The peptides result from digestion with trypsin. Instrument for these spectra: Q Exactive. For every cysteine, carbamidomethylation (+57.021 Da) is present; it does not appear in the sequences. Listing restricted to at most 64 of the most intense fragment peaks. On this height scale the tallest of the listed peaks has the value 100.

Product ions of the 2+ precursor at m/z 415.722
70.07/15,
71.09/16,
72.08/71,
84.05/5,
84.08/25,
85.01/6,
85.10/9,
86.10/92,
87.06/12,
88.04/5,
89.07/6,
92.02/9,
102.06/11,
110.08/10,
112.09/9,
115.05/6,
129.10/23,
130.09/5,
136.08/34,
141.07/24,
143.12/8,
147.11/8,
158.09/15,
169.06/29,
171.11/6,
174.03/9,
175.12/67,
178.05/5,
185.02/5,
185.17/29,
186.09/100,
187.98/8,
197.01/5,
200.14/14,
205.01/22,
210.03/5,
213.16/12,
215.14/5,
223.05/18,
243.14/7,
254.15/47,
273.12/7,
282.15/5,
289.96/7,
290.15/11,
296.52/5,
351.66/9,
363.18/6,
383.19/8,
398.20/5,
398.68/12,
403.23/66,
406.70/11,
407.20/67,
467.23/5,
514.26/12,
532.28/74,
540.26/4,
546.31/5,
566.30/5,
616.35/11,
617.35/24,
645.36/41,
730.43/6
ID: ANIEIDR, 98%
Modifications: none | Molecular formula: C34H59N11O13 | Matched intensity: 47% | Backbone bonds with an ion: 5 of 6 | Residues the ladder does not order: A1-N2
Explained peaks:
70.07/15 <?>,
71.09/16 <?>,
72.08/71 <?>,
84.05/5 <imm(E-H2O)>,
84.08/25 <?>,
85.01/6 <?>,
85.10/9 <?>,
86.10/92 <imm(L/I)>,
87.06/12 <imm(N)>,
88.04/5 <imm(D)>,
89.07/6 <?>,
92.02/9 <?>,
102.06/11 <imm(E)>,
110.08/10 <?>,
112.09/9 <imm(R-NH3)>,
115.05/6 <?>,
129.10/23 <?>,
130.09/5 <?>,
136.08/34 <?>,
141.07/24 <?>,
143.12/8 <?>,
147.11/8 <?>,
158.09/15 <a2+>,
169.06/29 <b2-NH3+>,
171.11/6 <?>,
174.03/9 <?>,
175.12/67 <y1+>,
178.05/5 <?>,
185.02/5 <?>,
185.17/29 <?>,
186.09/100 <b2+>,
187.98/8 <?>,
197.01/5 <?>,
200.14/14 <?>,
205.01/22 <?>,
210.03/5 <?>,
213.16/12 <?>,
215.14/5 <int. IE-CO>,
223.05/18 <?>,
243.14/7 <int. IE>,
254.15/47 <?>,
273.12/7 <y2-NH3+>,
282.15/5 <b3-NH3+>,
289.96/7 <?>,
290.15/11 <y2+>,
296.52/5 <?>,
351.66/9 <?>,
363.18/6 <?>,
383.19/8 <?>,
398.20/5 <?>,
398.68/12 <?>,
403.23/66 <y3+>,
406.70/11 <?>,
407.20/67 <?>,
467.23/5 <?>,
514.26/12 <y4-H2O+>,
532.28/74 <y4+>,
540.26/4 <?>,
546.31/5 <?>,
566.30/5 <?>,
616.35/11 <?>,
617.35/24 <?>,
645.36/41 <y5+>,
730.43/6 <?>